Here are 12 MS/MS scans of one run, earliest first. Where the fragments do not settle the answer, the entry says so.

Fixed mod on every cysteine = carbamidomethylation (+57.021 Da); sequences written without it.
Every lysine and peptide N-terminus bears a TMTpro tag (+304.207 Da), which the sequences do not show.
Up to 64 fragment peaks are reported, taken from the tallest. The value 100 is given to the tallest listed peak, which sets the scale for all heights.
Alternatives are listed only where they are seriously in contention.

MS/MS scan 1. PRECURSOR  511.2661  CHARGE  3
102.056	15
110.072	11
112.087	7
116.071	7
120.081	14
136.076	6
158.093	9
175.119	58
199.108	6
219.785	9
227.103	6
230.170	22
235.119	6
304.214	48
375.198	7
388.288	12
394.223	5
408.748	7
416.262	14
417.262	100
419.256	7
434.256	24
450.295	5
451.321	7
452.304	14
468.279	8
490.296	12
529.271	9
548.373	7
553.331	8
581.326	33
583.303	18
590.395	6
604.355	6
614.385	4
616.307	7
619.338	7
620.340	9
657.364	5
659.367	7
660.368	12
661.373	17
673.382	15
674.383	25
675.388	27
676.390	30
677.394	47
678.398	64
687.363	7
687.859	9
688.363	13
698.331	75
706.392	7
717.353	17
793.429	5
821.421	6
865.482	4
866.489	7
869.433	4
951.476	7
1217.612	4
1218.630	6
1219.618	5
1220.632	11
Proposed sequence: EFPHTSPQER
Posterior probability: 99%
Next best: n/a
Modifications: only the fixed ones | Precursor mass error: +0.9 ppm
Explained peaks: y1 = 175.119; b2 = 581.326; b1 = 434.256; y6 = 717.353; E immonium = 102.056; F immonium = 120.081; b3-H2O = 660.368; H immonium = 110.072; y1-NH3 = 158.093; y4 = 529.271; a2 = 553.331; y5 = 616.307; R-NH3 immonium = 112.087; y8 = 951.476

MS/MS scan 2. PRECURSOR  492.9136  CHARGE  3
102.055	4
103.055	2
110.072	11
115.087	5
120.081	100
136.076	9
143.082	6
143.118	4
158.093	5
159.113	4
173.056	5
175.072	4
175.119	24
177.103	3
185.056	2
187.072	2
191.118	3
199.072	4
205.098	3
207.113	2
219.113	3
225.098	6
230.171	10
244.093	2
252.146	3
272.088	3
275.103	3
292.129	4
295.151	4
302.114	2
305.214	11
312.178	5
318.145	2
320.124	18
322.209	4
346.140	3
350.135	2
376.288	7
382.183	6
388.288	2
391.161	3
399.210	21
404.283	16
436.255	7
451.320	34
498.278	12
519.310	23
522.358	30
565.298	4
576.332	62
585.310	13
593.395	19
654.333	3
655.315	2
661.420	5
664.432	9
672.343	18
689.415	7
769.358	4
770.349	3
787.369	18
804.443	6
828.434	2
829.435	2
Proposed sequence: MECDGEK
Posterior probability: 85%
Next best: n/a
Modifications: only the fixed ones | Precursor mass error: -3.8 ppm
Explained peaks: y1 = 451.320; intact tag = 305.214; b1 = 436.255; E immonium = 102.055; b2 = 565.298
Probably mixed in: VDGIDSSVSHR (3+, m/z 492.60): y1 = 175.119; y2 = 312.178; y3 = 399.210; y4 = 498.278; b2 = 519.310; b3 = 576.332; y5 = 585.310; y6 = 672.343; b4 = 689.415; y7 = 787.369; b5 = 804.443

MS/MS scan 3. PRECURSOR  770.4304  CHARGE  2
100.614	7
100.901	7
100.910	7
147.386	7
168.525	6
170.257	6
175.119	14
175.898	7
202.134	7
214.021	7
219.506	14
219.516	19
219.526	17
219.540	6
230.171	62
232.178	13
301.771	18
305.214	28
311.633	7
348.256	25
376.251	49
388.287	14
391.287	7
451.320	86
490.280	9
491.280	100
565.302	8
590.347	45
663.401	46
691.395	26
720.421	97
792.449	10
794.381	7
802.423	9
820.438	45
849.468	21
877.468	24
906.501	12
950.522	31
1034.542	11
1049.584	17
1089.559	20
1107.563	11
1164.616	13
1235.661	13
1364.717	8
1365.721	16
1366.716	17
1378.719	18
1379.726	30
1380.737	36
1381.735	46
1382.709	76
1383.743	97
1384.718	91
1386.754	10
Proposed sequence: ADVTEGPDK
Posterior probability: 99%
Next best: n/a
Modifications: only the fixed ones | Precursor mass error: +1.6 ppm
Explained peaks: b2 = 491.280; y4 = 720.421; y1 = 451.320; b1 = 376.251; y3 = 663.401; b3 = 590.347; b5 = 820.438; y6 = 950.522; intact tag = 305.214; b4 = 691.395; a1 = 348.256; b6 = 877.468; y5 = 849.468; y7 = 1049.584; y8 = 1164.616; b5-H2O = 802.423

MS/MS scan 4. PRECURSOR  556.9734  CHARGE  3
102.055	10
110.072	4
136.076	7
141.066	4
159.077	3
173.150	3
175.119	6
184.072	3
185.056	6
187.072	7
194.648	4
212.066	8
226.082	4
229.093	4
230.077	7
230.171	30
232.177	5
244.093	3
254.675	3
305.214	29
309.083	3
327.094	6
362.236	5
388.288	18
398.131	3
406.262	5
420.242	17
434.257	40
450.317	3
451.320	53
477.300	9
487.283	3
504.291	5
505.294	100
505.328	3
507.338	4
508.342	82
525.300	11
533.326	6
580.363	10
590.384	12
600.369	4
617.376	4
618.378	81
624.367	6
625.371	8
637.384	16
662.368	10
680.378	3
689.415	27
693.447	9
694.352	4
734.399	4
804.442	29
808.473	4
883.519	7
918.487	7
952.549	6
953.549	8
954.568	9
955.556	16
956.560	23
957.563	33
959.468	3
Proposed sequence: EALADNNEGK
Posterior probability: 99%
Next best: n/a
Modifications: only the fixed ones | Precursor mass error: +0.5 ppm
Explained peaks: b2 = 505.294; y2 = 508.342; b3 = 618.378; y1 = 451.320; b1 = 434.257; intact tag = 305.214; b5 = 804.442; b4 = 689.415; y3 = 637.384; a3 = 590.384; E immonium = 102.055; a2 = 477.300; b6 = 918.487; DN internal = 230.077; AD internal = 187.072; a1 = 406.262; y4-NH3 = 734.399; NE-H2O internal = 226.082; b3-H2O = 600.369; NN internal = 229.093; AD-CO internal = 159.077; NE internal = 244.093; y2++ = 254.675; b2-H2O = 487.283

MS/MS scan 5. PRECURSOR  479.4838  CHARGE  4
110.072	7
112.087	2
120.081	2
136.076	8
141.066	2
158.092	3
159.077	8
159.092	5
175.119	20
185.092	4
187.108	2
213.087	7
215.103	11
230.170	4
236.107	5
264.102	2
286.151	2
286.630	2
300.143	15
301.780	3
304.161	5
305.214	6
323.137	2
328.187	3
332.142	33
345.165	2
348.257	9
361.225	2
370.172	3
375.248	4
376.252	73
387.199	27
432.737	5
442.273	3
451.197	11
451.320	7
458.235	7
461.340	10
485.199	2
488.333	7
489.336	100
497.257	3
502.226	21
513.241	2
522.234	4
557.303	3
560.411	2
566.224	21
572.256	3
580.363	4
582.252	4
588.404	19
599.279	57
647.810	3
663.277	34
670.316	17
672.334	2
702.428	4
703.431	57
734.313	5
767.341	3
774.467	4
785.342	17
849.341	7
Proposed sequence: HIGHDEWDVAM[Oxidation]ER
Posterior probability: 90%
Next best: n/a
Modifications: oxidation on M11 | Precursor mass error: +2.4 ppm
Explained peaks: y3-CH4SO = 387.199; y1 = 175.119; y3 = 451.197; H immonium = 110.072; y4-CH4SO = 458.235; intact tag = 305.214; W immonium = 159.092; y2 = 304.161; b5++ = 432.737; y4 = 522.234; b1 = 442.273; b6++ = 497.257; y1-NH3 = 158.092; y5-CH4SO = 557.303; b8++ = 647.810; y2-H2O = 286.151; y6-CH4SO = 672.334; R-NH3 immonium = 112.087
Probably mixed in: ALVDAPDM[Oxidation]ER (3+, m/z 479.58): b2 = 489.336; y4 = 566.224; b3 = 588.404; y5 = 663.277; b4 = 703.431; y6 = 734.313; b5 = 774.467; y7 = 849.341

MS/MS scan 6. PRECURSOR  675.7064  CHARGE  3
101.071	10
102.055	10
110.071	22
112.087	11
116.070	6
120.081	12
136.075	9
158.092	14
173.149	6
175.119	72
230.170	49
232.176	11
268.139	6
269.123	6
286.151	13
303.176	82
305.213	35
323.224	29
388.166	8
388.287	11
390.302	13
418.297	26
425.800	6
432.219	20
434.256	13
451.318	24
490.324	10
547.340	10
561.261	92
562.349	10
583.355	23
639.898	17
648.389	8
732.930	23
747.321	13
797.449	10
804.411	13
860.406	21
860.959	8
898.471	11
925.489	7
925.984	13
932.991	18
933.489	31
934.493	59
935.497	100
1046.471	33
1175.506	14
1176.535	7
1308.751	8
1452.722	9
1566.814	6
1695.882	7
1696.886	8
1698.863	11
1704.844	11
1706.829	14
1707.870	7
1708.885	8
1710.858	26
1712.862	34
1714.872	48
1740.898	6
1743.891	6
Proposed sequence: LKEGELADEEQR
Posterior probability: 99%
Next best: n/a
Modifications: only the fixed ones | Precursor mass error: -3.0 ppm
Explained peaks: y4 = 561.261; y2 = 303.176; y1 = 175.119; intact tag = 305.213; y9 = 1046.471; b1 = 418.297; b8++ = 732.930; b5++ = 583.355; y7 = 860.406; y3 = 432.219; b6++ = 639.898; y10 = 1175.506; y1-NH3 = 158.092; a1 = 390.302; y2-NH3 = 286.151; y11++ = 804.411; y6 = 747.321; R-NH3 immonium = 112.087; E immonium = 102.055; b3++ = 490.324; Q immonium = 101.071; KE internal = 562.349; b9++ = 797.449; b2++ = 425.800

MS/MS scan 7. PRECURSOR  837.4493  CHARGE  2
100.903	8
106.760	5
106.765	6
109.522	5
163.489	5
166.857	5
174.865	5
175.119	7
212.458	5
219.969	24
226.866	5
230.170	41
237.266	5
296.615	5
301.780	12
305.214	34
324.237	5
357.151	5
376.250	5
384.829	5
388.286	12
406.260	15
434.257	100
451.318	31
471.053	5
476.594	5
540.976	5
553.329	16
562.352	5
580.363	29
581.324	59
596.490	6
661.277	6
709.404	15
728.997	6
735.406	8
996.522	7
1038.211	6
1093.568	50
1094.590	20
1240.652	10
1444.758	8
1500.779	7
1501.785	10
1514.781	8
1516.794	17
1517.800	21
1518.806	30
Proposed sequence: EFPGTEEEK
Posterior probability: 99%
Next best: n/a
Modifications: only the fixed ones | Precursor mass error: +2.1 ppm
Explained peaks: b1 = 434.257; b2 = 581.324; y7 = 1093.568; intact tag = 305.214; y1 = 451.318; y2 = 580.363; a2 = 553.329; a1 = 406.260; y3 = 709.404; y8 = 1240.652; b4 = 735.406; y6 = 996.522; y2-H2O = 562.352

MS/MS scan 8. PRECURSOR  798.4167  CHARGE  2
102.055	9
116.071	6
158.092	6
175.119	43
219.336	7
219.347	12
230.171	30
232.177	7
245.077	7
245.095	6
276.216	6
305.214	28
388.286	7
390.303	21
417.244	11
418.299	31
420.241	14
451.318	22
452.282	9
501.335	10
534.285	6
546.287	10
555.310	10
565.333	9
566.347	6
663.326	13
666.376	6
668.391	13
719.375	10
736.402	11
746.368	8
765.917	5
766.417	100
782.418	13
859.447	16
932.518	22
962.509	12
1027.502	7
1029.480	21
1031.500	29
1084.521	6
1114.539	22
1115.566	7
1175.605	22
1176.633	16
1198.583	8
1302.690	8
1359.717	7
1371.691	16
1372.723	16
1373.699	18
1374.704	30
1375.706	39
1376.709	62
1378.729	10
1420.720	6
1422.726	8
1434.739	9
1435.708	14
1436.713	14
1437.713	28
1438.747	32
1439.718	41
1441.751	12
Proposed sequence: LM[Oxidation]PSTAEELER
Posterior probability: 99%
Next best: n/a
Modifications: oxidation on M2 | Precursor mass error: -0.5 ppm
Explained peaks: precursor-CH4SO++ = 766.417; y1 = 175.119; b1 = 418.299; y9 = 1031.500; intact tag = 305.214; y10-CH4SO = 1114.539; a1 = 390.303; y3 = 417.244; y4 = 546.287; b2-CH4SO = 501.335; b2 = 565.333; E immonium = 102.055; y6 = 746.368; y1-NH3 = 158.092

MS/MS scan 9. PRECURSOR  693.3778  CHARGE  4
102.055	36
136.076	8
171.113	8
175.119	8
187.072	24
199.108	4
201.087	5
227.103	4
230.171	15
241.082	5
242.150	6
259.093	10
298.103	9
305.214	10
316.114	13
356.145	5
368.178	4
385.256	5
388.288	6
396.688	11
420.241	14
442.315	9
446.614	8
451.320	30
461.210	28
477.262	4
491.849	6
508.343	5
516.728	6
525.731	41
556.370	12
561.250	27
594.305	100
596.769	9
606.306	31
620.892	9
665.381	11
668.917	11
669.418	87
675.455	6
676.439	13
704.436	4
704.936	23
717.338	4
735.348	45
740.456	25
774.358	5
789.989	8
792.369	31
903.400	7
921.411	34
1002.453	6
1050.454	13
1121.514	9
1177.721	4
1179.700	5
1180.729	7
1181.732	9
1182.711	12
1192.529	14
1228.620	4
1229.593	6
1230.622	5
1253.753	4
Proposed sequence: DGEEGEEAAVAAPEEVKK
Posterior probability: 99%
Next best: n/a
Modifications: only the fixed ones | Precursor mass error: -1.2 ppm
Explained peaks: y6++ = 669.418; b4 = 735.348; E immonium = 102.055; b6 = 921.411; b5 = 792.369; b3 = 606.306; y1 = 451.320; y8++ = 740.456; GE internal = 187.072; y7++ = 704.936; b9 = 1192.529; b1 = 420.241; GEE internal = 316.114; b7 = 1050.454; y4++ = 556.370; intact tag = 305.214; EE internal = 259.093; GEE-H2O internal = 298.103; y2++ = 442.315; y5++ = 620.892; y9++ = 789.989; AV internal = 171.113; y6+++ = 446.614; b6-H2O = 903.400; y3++ = 491.849; AAV internal = 242.150; EE-H2O internal = 241.082; EA internal = 201.087; PEE internal = 356.145; b5-H2O = 774.358; PE internal = 227.103; b4-H2O = 717.338; b2 = 477.262; PE-CO internal = 199.108

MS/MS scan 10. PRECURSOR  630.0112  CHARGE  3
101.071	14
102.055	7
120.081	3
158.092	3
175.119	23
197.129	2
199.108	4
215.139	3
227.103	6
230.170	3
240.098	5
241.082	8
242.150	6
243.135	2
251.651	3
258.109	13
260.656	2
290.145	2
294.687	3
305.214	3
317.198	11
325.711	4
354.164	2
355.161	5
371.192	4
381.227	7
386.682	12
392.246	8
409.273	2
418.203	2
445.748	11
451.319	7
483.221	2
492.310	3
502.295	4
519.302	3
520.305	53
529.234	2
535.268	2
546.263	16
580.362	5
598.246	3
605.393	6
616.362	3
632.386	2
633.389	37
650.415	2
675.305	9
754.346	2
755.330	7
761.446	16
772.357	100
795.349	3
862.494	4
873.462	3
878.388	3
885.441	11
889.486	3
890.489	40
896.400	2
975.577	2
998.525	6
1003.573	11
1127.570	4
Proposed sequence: SQLQELIPEQQDR
Posterior probability: 99%
Next best: n/a
Modifications: only the fixed ones | Precursor mass error: +5.0 ppm
Explained peaks: y6 = 772.357; b2 = 520.305; b5 = 890.489; b3 = 633.389; y1 = 175.119; b4 = 761.446; y4 = 546.263; Q immonium = 101.071; QE internal = 258.109; y6++ = 386.682; b6 = 1003.573; y7 = 885.441; y5 = 675.305; b1 = 392.246; E immonium = 102.055; y6-NH3 = 755.330; a3 = 605.393; PE internal = 227.103; y8 = 998.525; QL internal = 242.150; PEQ internal = 355.161; QE-H2O internal = 240.098; PE-CO internal = 199.108; b2-H2O = 502.295; a5 = 862.494; y9 = 1127.570; LQE internal = 371.192; a2 = 492.310; PEQQD internal = 598.246; y1-NH3 = 158.092; intact tag = 305.214; EL-CO internal = 215.139; b5-NH3 = 873.462; b3-NH3 = 616.362; y4-NH3 = 529.234; y6-H2O = 754.346; y3 = 418.203; PEQQ internal = 483.221; y2 = 290.145; EL internal = 243.135; a6 = 975.577

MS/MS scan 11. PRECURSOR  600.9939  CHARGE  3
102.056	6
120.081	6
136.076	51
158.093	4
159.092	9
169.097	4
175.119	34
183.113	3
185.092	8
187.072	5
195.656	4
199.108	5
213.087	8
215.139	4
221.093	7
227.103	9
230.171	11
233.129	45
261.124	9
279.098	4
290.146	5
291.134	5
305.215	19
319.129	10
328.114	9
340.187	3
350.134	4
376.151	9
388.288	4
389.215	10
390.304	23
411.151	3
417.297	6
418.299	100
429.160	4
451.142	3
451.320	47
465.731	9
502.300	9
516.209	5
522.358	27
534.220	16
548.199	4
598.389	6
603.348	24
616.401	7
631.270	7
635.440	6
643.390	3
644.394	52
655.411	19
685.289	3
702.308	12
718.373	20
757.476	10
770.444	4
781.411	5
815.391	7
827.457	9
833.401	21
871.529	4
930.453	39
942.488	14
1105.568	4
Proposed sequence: IPELNPDDTLVDR
Posterior probability: 99%
Next best: n/a
Modifications: only the fixed ones | Precursor mass error: +0.5 ppm
Explained peaks: b1 = 418.299; b3 = 644.394; y8 = 930.453; y1 = 175.119; y5 = 603.348; a1 = 390.304; y7 = 833.401; y6 = 718.373; intact tag = 305.215; b4 = 757.476; y3 = 389.215; y4 = 502.300; PDD internal = 328.114; y8++ = 465.731; PE internal = 227.103; PD internal = 213.087; PD-CO internal = 185.092; a3 = 616.401; y7-H2O = 815.391; E immonium = 102.056; PE-CO internal = 199.108; y2 = 290.146; b5 = 871.529; PDDT internal = 429.160; TL internal = 215.139; y1-NH3 = 158.093; PEL internal = 340.187

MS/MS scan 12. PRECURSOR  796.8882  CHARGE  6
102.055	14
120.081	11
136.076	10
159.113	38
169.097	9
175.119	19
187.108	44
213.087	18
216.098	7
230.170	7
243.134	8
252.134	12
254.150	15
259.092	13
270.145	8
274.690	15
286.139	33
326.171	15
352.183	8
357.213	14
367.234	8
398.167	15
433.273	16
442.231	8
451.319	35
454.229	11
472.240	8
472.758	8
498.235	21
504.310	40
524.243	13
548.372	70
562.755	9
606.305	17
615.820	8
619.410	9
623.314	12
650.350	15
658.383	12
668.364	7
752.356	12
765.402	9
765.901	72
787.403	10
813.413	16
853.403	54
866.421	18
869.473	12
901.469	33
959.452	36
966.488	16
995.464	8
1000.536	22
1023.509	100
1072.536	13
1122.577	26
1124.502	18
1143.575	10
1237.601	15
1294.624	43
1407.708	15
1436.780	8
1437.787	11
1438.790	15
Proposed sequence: QAPGAGDVPATIQEEDDDDDVPDLVVGETFETPATEEAPK
Posterior probability: 60%
Next best: n/a
Explained peaks: y2 = 548.372; b2 = 504.310; y1 = 451.319; VGE internal = 286.139; b7 = 901.469; b8 = 1000.536; b1 = 433.273; PDL internal = 326.171; PGAGD internal = 398.167; y2++ = 274.690; E immonium = 102.055; PAT-H2O internal = 252.134; b4 = 658.383; F immonium = 120.081; y3 = 619.410; TIQE internal = 472.240; PAT internal = 270.145

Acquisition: The sample was obtained from Arabidopsis thaliana. Sample details: material: seedlings; medium: MS solid medium. Proteins were cut into peptides with trypsin. MS instrument: Q Exactive HF | fragmentation: HCD.